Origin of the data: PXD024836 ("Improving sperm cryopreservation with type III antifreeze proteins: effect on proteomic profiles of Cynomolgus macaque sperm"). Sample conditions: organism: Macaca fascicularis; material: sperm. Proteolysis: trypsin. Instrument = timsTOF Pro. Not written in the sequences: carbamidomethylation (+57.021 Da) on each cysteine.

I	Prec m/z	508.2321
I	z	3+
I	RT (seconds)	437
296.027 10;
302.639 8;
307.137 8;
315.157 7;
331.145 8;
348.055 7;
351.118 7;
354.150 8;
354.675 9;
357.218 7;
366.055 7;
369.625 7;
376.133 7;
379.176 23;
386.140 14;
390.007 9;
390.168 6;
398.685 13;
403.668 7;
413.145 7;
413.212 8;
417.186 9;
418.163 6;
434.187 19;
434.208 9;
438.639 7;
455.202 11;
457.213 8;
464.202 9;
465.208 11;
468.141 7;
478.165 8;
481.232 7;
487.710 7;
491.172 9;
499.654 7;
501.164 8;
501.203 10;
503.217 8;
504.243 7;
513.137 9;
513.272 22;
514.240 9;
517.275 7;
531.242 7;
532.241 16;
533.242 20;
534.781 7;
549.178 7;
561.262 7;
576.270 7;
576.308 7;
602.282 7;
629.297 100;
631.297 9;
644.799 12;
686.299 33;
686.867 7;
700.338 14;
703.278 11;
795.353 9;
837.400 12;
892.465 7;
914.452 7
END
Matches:
1. SFHWQHAPPQCK	very strong
PTMs: only the fixed ones
Chemical formula: C69H95N21O17S
Intensity explained: 34%
Bond coverage: 6 of 11
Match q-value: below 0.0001
Residues the ladder does not order: S1-F2, W4-Q5, P8-Q10, C11-K12
Fragment ions: 307.137 is y2, 315.157 is y5^2, 354.150 is b3-18, 403.668 is b6-17^2, 417.186 is y3-18, 434.208 is internal QHAP, 487.710 is b8-17^2, 514.240 is y4-18, 576.270 is y9^2, 629.297 is y5, 644.799 is y10^2, 686.299 is b5, 700.338 is y6, 837.400 is y7